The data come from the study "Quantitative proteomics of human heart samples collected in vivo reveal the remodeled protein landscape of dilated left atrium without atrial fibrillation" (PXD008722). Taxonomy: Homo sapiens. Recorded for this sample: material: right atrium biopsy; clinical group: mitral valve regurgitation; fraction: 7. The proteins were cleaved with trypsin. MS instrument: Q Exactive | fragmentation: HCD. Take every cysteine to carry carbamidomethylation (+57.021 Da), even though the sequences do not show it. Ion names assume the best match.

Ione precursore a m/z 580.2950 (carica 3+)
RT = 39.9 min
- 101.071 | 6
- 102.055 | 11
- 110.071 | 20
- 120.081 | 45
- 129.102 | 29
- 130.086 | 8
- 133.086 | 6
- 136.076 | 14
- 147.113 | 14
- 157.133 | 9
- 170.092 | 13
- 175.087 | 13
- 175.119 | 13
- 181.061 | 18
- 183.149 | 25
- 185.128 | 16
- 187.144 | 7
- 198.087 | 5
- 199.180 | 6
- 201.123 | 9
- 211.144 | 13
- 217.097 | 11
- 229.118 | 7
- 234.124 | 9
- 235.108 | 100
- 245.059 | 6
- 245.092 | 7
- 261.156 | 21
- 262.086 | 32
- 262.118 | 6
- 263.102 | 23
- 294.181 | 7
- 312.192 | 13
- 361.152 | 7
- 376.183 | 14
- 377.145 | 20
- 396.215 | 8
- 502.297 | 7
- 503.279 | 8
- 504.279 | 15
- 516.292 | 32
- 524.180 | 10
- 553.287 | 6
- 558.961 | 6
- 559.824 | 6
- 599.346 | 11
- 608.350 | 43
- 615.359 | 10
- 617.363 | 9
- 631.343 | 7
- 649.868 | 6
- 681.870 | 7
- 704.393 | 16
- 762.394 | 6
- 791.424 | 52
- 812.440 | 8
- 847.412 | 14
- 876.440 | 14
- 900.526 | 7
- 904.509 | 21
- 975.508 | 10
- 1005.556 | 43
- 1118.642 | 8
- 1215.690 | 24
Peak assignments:
ion	m/z
a2	235.108
y8	791.424
F immonium	120.081
y12(2+)	608.350
y10	1005.556
int NM(+15.99)	262.086
y1-18	129.102
int PL-28	183.149
y12	1215.690
b2	263.102
y3	261.156
y9	904.509
b3	377.145
y7	704.393
y5	504.279
y1	147.113
y4	376.183
int PL	211.144
int PLT	312.192
y6-18	599.346
b4	524.180
int IS	201.123
y6	617.363
int FN-28	234.124
y1-17	130.086
y10(2+)	503.279
y8(2+)	396.215
y11	1118.642
y13(2+)	681.870
int PLT-18	294.181
b2-18	245.092
int FN	262.118
y13-64(2+)	649.868
y11(2+)	559.824
parent-64(3+)	558.961
Interpretation: DFNM(+15.99)PLTISSLKDGGK
Match probability: 99%
Other candidates: none
Calculated mass: 1737.8607 Da | Precursor error: +1.4 ppm | Intensity explained: 69% | Bond coverage: 13 of 15 | Protein: PDZ and LIM domain protein 5 (PDLIM5, Q96HC4) | Precursor neutral mass: 1737.863 Da